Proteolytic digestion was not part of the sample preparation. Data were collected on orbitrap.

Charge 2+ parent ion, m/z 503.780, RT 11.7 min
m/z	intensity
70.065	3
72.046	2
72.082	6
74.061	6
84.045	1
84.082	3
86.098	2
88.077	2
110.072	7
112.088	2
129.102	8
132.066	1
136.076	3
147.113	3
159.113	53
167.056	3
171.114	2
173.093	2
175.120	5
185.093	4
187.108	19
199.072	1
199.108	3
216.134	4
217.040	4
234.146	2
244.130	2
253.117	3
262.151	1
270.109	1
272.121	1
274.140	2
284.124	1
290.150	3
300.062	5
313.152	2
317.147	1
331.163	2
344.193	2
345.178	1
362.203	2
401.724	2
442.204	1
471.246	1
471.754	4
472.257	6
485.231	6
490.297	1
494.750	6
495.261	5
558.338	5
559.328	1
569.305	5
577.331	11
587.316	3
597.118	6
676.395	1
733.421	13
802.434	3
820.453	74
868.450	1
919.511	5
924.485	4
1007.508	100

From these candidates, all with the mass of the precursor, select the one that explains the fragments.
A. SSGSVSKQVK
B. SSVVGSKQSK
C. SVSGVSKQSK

C: SVSGVSKQSK. Looking at matched b and y ions, we get 2 for A, 8 for B and 11 for C.

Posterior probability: 0.99
Annotated peaks: immonium V at 72.082, immonium Q-NH3 at 84.045, immonium K-NH3 at 84.082, y_1-H2O at 129.102, y_1 at 147.113, a_2 at 159.113, b_2 at 187.108, y_2-H2O at 216.134, y_2 at 234.146, int. VSG at 244.130, b_3 at 274.140, b_4-H2O at 313.152, b_4 at 331.163, y_3-H2O at 344.193, y_3-NH3 at 345.178, y_3 at 362.203, y_8-H2O++ at 401.724, y_4 at 490.297, precursor-NH3++ at 495.261, y_5 at 577.331, y_6 at 676.395, y_7 at 733.421, y_8-H2O at 802.434, y_8 at 820.453